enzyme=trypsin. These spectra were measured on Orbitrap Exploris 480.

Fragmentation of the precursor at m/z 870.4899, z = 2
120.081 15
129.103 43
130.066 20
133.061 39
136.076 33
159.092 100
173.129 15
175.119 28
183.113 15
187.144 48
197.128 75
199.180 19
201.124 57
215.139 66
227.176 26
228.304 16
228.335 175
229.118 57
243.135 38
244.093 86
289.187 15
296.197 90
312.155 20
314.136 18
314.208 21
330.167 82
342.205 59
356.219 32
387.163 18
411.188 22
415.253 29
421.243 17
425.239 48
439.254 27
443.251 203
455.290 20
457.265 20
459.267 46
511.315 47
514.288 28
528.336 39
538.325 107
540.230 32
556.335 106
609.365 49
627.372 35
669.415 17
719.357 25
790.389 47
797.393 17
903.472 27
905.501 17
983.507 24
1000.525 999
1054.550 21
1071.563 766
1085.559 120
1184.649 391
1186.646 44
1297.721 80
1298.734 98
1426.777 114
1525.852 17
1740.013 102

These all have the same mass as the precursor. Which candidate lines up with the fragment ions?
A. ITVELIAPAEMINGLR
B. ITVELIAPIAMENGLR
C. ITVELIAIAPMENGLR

(B)

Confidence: almost certain, 99%
Ion assignments:
* 173.129 = internal TV-CO
* 175.119 = y1
* 183.113 = internal TV-H2O
* 187.144 = a2
* 197.128 = b2-H2O
* 199.180 = internal LI-CO
* 201.124 = internal TV
* 215.139 = b2
* 227.176 = internal LI
* 229.118 = internal VE
* 243.135 = internal EL
* 244.093 = internal EN
* 296.197 = b3-H2O
* 312.155 = internal TVE-H2O
* 314.208 = b3
* 330.167 = internal TVE
* 342.205 = internal VEL
* 356.219 = internal ELI
* 415.253 = a4
* 425.239 = b4-H2O
* 443.251 = b4
* 455.290 = internal VELI
* 459.267 = y4
* 528.336 = a5
* 538.325 = b5-H2O
* 556.335 = b5
* 669.415 = b6
* 719.357 = y6
* 790.389 = y7
* 903.472 = y8
* 983.507 = y9-NH3
* 1000.525 = y9
* 1071.563 = y10
* 1184.649 = y11
* 1297.721 = y12
* 1298.734 = y12 isotope
* 1426.777 = y13
* 1525.852 = y14